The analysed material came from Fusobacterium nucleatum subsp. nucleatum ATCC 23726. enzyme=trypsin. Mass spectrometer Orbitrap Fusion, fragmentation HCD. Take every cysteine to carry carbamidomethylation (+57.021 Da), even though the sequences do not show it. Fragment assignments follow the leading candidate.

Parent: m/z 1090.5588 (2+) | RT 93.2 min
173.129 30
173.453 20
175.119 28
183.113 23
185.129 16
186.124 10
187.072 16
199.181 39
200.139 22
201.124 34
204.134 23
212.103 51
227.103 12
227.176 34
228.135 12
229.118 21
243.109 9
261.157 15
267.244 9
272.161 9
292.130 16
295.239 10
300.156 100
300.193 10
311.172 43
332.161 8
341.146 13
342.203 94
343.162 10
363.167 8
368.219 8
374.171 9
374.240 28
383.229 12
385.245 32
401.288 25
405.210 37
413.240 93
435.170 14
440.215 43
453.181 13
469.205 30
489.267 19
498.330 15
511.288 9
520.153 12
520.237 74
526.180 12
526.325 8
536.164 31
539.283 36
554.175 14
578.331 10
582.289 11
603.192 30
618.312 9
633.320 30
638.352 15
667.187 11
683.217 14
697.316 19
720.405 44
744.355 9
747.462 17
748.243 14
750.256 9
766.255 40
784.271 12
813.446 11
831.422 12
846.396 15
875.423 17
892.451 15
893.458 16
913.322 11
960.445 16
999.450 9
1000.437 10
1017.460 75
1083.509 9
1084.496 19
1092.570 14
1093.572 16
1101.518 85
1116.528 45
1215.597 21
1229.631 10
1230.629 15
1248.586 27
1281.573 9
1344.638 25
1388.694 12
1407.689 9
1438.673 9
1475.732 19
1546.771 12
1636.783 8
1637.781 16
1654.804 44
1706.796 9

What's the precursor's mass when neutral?
That works out to 2179.103 Da: (m/z − 1.00728) × 2.

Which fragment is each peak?
  186.124 y2-H2O
  199.181 a2
  204.134 y2
  227.176 b2
  228.135 int. GIG
  300.156 int. IDA
  300.193 y3-NH3
  311.172 int. PNV
  342.203 b3
  343.162 int. NVE
  374.240 y4
  385.245 a4
  413.240 b4
  440.215 int. PNVE
  489.267 y5
  498.330 a5
  526.325 b5
  539.283 int. PNVEV
  618.312 y6
  638.352 int. PNVEVV
  846.396 y8
  960.445 y9
  999.450 y10-H2O
  1000.437 y10-NH3
  1017.460 y10
  1116.528 y11
  1215.597 y12
  1344.638 y13
  1636.783 y16-H2O
  1637.781 y16-NH3
  1654.804 y16

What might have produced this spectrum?
LIDALPNVEVVGNNNEDGIGK
Reliability: 0.90
Competing matches: -

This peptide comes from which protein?
Cof-like hydrolase (HMPREF0397_0693, D5RBV8), residues 237 to 257.

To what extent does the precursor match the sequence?
Using the theoretical m/z of 1090.5633, one obtains an error of -4.1 ppm.

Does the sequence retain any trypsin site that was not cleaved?
Count: 0.